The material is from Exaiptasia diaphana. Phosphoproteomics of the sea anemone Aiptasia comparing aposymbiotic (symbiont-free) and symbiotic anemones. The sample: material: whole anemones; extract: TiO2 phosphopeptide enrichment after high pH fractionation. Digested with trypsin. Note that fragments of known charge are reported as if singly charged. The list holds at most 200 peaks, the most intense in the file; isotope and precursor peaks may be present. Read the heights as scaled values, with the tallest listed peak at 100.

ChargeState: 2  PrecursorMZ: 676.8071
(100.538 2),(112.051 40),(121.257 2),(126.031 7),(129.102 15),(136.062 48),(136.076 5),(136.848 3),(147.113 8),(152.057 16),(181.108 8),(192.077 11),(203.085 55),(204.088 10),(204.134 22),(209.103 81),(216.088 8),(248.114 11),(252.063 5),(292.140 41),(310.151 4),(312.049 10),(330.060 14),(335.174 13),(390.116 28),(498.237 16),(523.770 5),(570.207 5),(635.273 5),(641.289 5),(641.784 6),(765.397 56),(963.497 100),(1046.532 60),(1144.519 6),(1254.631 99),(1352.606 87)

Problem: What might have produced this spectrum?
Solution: AHT(+79.97)PTPGIYMGK
Reliability: almost certain, 99%

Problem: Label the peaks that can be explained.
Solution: y1-H2O 129.102, immonium Y 136.076, y1 147.113, a2 181.108, y2 204.134, b2 209.103, b3-H3PO4 292.140, y3 335.174, b3 390.116, y4 498.237, y10-H3PO4 2+ 523.770, b5-H2O 570.207, y11 2+ 641.289, y7 765.397, y9 963.497, y10-H3PO4 1046.532, y10 1144.519, precursor 1352.606

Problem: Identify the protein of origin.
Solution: RRM domain-containing protein (A0A913WWF5), residues 202 to 213.

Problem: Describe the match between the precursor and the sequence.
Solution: Calculated m/z: 676.8071; error: +0.1 ppm.

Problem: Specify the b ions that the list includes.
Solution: b2 and b3.

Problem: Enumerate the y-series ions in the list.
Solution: y1, y2, y3, y4, y7, y9, y10 and y11.